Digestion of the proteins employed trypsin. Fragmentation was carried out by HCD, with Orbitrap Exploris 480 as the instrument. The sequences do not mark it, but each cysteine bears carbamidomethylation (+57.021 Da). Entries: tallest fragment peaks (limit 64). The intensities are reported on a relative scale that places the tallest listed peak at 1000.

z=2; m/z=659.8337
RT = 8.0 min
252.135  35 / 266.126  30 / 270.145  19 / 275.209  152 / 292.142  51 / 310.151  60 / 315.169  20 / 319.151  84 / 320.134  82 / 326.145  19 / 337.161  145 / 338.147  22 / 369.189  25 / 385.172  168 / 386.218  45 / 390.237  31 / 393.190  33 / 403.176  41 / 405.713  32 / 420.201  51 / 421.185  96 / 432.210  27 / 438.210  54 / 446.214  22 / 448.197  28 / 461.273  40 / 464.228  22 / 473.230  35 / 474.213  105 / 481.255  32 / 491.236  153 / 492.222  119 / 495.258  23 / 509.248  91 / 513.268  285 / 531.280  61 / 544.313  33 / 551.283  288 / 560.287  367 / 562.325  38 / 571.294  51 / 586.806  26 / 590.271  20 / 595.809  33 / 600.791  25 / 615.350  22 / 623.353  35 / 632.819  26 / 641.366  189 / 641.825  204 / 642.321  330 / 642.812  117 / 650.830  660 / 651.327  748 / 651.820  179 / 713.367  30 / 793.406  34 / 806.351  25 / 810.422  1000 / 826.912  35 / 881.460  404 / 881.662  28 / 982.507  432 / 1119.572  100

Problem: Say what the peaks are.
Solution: 386.22 y3 | 571.29 y5 | 642.32 y6 | 713.37 y7 | 810.42 y8 | 405.71 y8++ | 881.46 y9 | 982.51 y10 | 1119.57 y11 | 560.29 y11++ | 595.81 y12++ | 337.16 b3 | 438.21 b4 | 509.25 b5 | 369.19 y3-NH3 | 793.41 y8-NH3 | 551.28 y11-H2O++ | 586.81 y12-H2O++ | 319.15 b3-H2O | 320.13 b3-NH3 | 420.20 b4-H2O | 421.19 b4-NH3 | 491.24 b5-H2O | 492.22 b5-NH3 | 481.26 a5 | 650.83 precursor-H2O++ | 651.33 precursor-NH3++ | 252.14 int TAP-H2O | 270.15 int TAP | 292.14 int AHT-H2O | 310.15 int AHT

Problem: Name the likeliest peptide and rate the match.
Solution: QAHTAPAAGQPNR
Match confidence: very strong